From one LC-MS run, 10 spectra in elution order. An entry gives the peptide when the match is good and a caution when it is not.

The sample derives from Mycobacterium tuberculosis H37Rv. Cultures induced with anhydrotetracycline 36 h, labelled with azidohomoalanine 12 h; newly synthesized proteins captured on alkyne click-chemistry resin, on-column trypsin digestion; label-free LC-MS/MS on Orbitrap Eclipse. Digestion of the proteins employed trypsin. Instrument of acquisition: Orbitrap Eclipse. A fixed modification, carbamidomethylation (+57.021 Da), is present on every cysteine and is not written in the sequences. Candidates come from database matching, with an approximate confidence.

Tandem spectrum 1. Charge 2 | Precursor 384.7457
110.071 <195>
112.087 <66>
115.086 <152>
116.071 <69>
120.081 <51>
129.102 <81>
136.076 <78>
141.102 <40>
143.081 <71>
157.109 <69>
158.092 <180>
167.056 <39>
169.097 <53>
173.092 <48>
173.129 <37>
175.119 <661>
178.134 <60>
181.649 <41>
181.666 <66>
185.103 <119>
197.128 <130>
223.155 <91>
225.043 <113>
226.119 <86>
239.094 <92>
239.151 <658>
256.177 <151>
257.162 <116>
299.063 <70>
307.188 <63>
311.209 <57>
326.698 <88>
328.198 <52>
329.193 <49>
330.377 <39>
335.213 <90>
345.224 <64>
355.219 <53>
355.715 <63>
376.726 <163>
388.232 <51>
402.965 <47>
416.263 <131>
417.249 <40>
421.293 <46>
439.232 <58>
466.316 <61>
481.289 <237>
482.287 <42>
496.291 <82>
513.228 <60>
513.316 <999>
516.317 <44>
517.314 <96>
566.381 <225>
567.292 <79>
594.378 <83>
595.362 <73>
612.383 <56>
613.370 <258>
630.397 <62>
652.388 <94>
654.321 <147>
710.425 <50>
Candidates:
* VRPAGLR, probability 99%
Bond coverage: 6 of 6
Labelled peaks:
- imm(R-NH3), 112.087
- int(PA-CO), 141.102
- y(1)-H2O+, 157.109
- y(1)-NH3+, 158.092
- int(PA), 169.097
- y(1)+, 175.119
- int(PAG), 226.119
- b(2)-NH3+, 239.151
- b(2)+, 256.177
- y(5)++, 257.162
- y(6)-NH3++, 326.698
- y(3)-NH3+, 328.198
- y(6)++, 335.213
- y(3)+, 345.224
- y(4)+, 416.263
- b(5)+, 481.289
- y(5)-NH3+, 496.291
- y(5)+, 513.316
- a(6)+, 566.381
- b(6)+, 594.378
- y(6)-NH3+, 652.388

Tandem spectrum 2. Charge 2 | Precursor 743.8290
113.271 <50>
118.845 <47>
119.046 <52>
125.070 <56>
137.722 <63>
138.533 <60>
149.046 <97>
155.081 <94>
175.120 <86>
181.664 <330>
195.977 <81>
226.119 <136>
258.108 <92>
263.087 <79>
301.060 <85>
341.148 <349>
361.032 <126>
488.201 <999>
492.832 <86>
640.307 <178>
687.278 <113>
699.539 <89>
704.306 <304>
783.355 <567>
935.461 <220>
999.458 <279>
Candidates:
* KNDM[Oxidation]QAPPTPGADE, probability 60%
Labelled peaks:
- int(PG), 155.081
- b(2)-NH3+, 226.119
- y(2)+, 263.087
- b(3)-NH3+, 341.148
- y(5)+, 488.201
- b(6)-CH4SO+, 640.307
- b(6)-NH3+, 687.278
- b(6)+, 704.306
- y(8)+, 783.355
- b(9)-CH4SO+, 935.461
- b(9)+, 999.458

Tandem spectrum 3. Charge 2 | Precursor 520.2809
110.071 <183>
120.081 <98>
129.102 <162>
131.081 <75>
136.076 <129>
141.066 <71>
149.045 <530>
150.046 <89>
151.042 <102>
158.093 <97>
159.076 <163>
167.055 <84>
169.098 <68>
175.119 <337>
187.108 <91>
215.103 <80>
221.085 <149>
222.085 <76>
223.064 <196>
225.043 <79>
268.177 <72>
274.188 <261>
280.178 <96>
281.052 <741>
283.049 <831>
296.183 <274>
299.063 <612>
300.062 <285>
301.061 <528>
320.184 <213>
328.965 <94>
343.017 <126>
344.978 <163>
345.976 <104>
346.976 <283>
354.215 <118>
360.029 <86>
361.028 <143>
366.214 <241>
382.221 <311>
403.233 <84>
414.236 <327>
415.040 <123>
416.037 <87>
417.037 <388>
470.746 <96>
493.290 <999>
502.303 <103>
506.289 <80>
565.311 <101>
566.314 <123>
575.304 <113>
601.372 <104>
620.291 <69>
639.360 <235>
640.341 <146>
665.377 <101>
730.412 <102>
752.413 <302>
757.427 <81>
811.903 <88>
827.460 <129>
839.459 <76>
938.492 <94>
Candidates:
* VDSVHVLDR, probability 90%
Bond coverage: 6 of 8
Labelled peaks:
- imm(H), 110.071
- y(1)-NH3+, 158.093
- y(1)+, 175.119
- a(2)+, 187.108
- b(2)+, 215.103
- y(5)++, 320.184
- y(3)+, 403.233
- y(8)++, 470.746
- y(4)+, 502.303
- y(5)+, 639.360

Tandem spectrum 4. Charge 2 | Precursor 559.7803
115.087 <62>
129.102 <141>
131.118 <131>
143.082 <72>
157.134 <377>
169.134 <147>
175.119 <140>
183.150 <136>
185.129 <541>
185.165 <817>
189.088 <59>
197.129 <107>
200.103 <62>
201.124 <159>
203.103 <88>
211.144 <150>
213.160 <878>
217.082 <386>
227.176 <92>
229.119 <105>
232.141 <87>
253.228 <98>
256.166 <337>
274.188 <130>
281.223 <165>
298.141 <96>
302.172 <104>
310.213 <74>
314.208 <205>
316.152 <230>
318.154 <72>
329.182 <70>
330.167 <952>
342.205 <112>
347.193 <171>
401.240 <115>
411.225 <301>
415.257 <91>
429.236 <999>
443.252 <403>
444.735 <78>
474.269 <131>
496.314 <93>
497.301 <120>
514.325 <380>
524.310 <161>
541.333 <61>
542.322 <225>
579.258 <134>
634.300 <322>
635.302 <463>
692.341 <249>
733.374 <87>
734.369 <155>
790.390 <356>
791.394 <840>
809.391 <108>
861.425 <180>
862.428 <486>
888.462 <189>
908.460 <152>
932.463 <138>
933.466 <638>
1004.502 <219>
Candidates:
* TEPVIMTDGR, probability 90%
Bond coverage: 5 of 9
Labelled peaks:
- y(1)+, 175.119
- a(2)+, 203.103
- y(2)+, 232.141
- y(8)++, 444.735
- y(5)+, 579.258
- y(6)+, 692.341
- y(8)+, 888.462
Probably co-isolated: LAAAGVCAEVR, 2+, precursor 558.80. Ions: b(2)+ 185.129, b(3)+ 256.166, y(2)+ 274.188, y(4)+ 474.269, y(5)+ 634.300, y(7)+ 790.390, y(8)+ 861.425, y(9)+ 932.463

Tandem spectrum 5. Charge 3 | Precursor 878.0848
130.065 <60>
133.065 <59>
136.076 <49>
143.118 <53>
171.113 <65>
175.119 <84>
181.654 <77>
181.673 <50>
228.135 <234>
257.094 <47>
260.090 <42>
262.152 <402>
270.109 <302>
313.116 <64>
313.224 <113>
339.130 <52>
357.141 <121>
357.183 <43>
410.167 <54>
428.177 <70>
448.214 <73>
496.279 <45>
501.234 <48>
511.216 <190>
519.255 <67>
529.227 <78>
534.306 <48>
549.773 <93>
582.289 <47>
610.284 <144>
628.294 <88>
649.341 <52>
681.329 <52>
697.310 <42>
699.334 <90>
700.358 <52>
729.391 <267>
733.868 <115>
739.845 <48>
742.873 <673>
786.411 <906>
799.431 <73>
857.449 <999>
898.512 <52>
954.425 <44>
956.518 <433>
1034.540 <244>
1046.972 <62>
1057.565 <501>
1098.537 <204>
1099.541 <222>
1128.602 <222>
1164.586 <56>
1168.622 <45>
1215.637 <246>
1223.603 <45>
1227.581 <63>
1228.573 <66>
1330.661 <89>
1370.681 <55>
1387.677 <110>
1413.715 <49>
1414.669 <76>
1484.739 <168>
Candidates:
* IGGLEAANGSGDISYEPTNHDLM[Oxidation]VR, probability 90%
Bond coverage: 7 of 24
Labelled peaks:
- imm(Y), 136.076
- a(2)+, 143.118
- b(2)+, 171.113
- y(1)+, 175.119
- b(3)+, 228.135
- y(4)+, 534.306
- y(9)++, 549.773
- y(5)+, 649.341
- y(9)-CH4SO+, 1034.540
- y(9)+, 1098.537
- y(9)+ isotope, 1099.541
- y(10)+, 1227.581

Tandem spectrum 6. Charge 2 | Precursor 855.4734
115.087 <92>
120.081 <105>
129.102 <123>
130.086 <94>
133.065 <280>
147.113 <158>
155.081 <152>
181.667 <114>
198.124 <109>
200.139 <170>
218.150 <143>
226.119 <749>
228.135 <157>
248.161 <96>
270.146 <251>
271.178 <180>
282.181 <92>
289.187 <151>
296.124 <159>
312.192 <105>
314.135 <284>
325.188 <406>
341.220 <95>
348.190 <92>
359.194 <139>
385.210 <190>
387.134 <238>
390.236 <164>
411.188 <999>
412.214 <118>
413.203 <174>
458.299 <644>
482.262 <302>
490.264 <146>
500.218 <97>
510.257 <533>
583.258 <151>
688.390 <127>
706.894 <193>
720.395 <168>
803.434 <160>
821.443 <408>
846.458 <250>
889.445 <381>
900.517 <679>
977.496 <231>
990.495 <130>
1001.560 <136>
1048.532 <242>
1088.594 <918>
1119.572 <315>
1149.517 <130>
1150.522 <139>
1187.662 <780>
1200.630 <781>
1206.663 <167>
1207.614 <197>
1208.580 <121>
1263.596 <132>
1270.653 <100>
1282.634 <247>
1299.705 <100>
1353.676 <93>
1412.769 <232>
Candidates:
* QVLVATEVGM[Oxidation]LHQLR, probability 45%
Labelled peaks:
- a(2)+, 200.139
- b(2)+, 228.135
- y(2)-NH3+, 271.178
- b(3)+, 341.220
- p-H2O++, 846.458
- y(11)-CH4SO+, 1206.663
- y(11)+, 1270.653

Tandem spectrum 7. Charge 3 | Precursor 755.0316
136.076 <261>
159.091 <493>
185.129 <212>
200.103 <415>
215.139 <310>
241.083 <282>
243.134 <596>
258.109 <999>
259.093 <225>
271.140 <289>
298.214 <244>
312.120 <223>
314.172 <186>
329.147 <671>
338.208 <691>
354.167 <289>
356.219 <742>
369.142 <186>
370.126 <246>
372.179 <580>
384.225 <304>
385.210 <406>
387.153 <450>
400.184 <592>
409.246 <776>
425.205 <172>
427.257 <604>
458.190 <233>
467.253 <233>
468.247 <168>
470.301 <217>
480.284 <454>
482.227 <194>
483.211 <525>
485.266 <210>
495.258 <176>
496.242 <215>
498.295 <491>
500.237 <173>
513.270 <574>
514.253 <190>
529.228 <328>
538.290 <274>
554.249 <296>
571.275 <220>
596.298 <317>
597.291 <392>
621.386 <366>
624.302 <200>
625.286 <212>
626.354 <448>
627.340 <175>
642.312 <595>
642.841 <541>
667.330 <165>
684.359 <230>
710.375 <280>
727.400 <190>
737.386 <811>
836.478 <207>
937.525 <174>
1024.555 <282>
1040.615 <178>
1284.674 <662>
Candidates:
* YDWTINGEPYSTTNPLHVR, probability 90%
Bond coverage: 5 of 18
Labelled peaks:
- imm(Y), 136.076
- imm(W), 159.091
- y(5)+, 621.386
- y(11)++, 642.841
- y(7)+, 836.478
- y(8)+, 937.525
- y(9)+, 1024.555
- y(11)+, 1284.674

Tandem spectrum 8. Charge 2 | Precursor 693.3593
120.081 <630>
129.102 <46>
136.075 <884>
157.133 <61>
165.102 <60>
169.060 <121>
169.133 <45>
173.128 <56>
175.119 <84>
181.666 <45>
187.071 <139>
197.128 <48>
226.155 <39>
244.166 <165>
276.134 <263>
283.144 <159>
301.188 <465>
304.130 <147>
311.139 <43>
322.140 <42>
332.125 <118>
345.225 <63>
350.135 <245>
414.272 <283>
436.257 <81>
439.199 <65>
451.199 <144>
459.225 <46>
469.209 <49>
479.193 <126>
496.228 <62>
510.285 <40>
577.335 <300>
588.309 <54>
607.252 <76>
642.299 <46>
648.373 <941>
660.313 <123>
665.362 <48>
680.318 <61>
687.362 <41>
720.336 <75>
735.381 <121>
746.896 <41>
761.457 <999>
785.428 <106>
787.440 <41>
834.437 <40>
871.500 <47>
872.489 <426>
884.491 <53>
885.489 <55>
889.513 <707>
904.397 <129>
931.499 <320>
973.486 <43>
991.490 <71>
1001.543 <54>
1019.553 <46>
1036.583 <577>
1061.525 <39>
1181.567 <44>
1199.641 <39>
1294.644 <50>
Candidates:
* EGYFQIAYLGPK, probability 99%
Bond coverage: 9 of 11
Labelled peaks:
- imm(F), 120.081
- y(1)-H2O+, 129.102
- imm(Y), 136.075
- b(2)-H2O+, 169.060
- b(2)+, 187.071
- y(2)-H2O+, 226.155
- y(2)+, 244.166
- int(FQ), 276.134
- int(YF-CO), 283.144
- y(3)+, 301.188
- int(YF), 311.139
- a(3)+, 322.140
- b(3)-H2O+, 332.125
- b(3)+, 350.135
- y(4)+, 414.272
- int(YFQ), 439.199
- b(4)-H2O+, 479.193
- y(9)-NH3++, 510.285
- y(5)+, 577.335
- b(5)-H2O+, 607.252
- y(6)+, 648.373
- b(6)-H2O+, 720.336
- y(7)+, 761.457
- y(8)-NH3+, 872.489
- y(8)+, 889.513
- y(9)-NH3+, 1019.553
- y(9)+, 1036.583
- y(10)+, 1199.641

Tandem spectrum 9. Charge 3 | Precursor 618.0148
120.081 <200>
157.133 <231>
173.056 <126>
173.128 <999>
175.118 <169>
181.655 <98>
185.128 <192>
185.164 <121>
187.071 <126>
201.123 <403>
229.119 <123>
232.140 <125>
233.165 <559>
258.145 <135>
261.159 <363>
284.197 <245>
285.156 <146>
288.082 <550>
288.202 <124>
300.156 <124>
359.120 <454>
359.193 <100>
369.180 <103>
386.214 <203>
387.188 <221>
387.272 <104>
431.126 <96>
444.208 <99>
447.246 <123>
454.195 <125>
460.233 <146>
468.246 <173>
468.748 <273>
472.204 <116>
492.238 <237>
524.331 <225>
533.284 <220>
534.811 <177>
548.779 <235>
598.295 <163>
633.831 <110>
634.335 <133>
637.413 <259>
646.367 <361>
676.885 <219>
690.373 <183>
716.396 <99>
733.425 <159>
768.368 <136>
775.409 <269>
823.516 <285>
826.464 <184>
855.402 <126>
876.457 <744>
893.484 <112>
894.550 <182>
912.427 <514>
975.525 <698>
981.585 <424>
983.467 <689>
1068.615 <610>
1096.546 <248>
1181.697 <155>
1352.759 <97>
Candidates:
* SLGEIGNLSSASVLHVLR, probability 99%
Bond coverage: 14 of 17
Labelled peaks:
- a(2)+, 173.128
- y(1)+, 175.118
- b(2)+, 201.123
- b(3)+, 258.145
- int(IGN), 285.156
- y(2)+, 288.202
- int(LGE), 300.156
- a(4)+, 359.193
- b(4)-H2O+, 369.180
- b(4)+, 387.188
- y(3)+, 387.272
- y(4)+, 524.331
- y(10)++, 534.811
- y(5)+, 637.413
- y(13)++, 676.885
- y(14)++, 733.425
- y(7)+, 823.516
- y(16)++, 826.464
- y(8)+, 894.550
- y(9)+, 981.585
- y(10)+, 1068.615
- y(11)+, 1181.697
- y(13)+, 1352.759
Probably co-isolated: DGDAILAVIAGSAVNHDGR, 3+, precursor 617.65. Ions: b(2)+ 173.056, y(2)+ 232.140, b(3)+ 288.082, b(4)+ 359.120, b(5)+ 472.204, y(8)+ 855.402, y(9)+ 912.427, y(10)+ 983.467, y(11)+ 1096.546

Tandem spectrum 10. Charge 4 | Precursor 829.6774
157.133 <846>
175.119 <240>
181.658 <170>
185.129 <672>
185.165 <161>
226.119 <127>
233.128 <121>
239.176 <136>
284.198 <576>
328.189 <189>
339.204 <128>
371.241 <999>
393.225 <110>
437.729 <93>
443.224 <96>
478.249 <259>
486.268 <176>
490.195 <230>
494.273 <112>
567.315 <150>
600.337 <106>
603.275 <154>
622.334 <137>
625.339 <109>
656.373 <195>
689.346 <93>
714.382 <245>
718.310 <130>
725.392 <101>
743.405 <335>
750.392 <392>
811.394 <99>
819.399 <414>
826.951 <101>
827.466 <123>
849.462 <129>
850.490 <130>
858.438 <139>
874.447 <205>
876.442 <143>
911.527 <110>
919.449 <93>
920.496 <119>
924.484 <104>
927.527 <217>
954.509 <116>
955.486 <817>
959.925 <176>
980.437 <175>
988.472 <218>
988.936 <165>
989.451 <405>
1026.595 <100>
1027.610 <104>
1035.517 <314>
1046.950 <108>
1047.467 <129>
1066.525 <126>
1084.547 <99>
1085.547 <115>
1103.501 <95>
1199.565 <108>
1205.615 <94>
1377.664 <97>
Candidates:
* GLPSSPGVTGAAAADTIVLPYNDIDAVQQTFAR, probability 90%
Bond coverage: 11 of 32
Labelled peaks:
- y(1)+, 175.119
- y(3)+, 393.225
- y(4)+, 494.273
- y(5)+, 622.334
- y(12)++, 689.346
- y(6)+, 750.392
- y(14)++, 819.399
- y(7)+, 849.462
- y(8)+, 920.496
- b(11)+, 924.484
- y(9)+, 1035.517
- y(12)+, 1377.664